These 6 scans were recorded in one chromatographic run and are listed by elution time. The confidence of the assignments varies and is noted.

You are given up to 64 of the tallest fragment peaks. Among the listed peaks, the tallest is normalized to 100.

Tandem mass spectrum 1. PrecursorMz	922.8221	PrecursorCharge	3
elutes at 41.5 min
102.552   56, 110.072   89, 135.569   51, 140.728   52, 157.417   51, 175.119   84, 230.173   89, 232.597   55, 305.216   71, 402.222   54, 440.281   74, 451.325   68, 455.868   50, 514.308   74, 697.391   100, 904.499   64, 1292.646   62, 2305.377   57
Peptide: no reliable match

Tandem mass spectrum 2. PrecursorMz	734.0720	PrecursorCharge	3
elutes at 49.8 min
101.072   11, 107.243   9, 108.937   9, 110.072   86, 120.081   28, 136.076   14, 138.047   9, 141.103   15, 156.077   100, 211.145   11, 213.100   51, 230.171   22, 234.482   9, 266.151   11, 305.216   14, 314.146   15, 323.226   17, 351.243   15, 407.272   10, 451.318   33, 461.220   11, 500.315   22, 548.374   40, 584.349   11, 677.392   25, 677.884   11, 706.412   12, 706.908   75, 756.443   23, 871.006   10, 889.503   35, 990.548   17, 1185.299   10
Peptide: unassigned

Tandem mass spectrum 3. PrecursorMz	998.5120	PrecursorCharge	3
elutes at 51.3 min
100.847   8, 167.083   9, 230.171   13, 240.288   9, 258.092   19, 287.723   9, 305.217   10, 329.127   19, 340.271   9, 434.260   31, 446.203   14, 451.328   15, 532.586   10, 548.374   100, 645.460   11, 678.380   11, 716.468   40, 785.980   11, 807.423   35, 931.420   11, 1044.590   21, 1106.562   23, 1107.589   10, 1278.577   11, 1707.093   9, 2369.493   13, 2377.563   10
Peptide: no reliable match

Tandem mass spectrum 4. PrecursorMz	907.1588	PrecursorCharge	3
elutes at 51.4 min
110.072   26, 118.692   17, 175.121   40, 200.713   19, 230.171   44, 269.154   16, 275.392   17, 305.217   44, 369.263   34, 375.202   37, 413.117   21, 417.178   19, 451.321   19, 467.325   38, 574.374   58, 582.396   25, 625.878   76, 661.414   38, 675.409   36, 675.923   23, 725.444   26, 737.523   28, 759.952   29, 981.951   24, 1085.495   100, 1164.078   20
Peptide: unknown

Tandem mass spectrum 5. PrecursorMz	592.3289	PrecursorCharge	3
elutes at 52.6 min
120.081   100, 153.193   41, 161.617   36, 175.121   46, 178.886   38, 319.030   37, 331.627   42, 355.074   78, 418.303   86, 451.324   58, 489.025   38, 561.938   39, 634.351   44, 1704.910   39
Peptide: unknown

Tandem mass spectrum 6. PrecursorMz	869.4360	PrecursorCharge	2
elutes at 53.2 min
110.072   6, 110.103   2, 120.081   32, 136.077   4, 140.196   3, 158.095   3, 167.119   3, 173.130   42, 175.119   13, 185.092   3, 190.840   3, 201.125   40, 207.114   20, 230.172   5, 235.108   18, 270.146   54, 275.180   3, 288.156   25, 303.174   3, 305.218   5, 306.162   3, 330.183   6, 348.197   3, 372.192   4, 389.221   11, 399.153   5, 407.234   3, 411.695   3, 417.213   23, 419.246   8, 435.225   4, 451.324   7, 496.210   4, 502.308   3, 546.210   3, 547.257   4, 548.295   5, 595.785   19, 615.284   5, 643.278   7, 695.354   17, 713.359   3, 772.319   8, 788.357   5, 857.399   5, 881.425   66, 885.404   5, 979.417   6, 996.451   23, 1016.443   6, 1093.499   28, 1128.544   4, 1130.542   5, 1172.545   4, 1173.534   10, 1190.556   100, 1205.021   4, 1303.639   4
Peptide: no confident match

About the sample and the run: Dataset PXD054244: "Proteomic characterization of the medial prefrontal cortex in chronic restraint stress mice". The sample was sourced from Mus musculus. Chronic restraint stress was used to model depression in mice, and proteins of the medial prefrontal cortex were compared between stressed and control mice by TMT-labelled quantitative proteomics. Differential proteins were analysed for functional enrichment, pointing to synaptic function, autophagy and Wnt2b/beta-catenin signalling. Experimental condition: material: medial prefrontal cortex. The enzyme used for digestion was trypsin. Measurements were performed with Orbitrap Fusion Lumos as the instrument.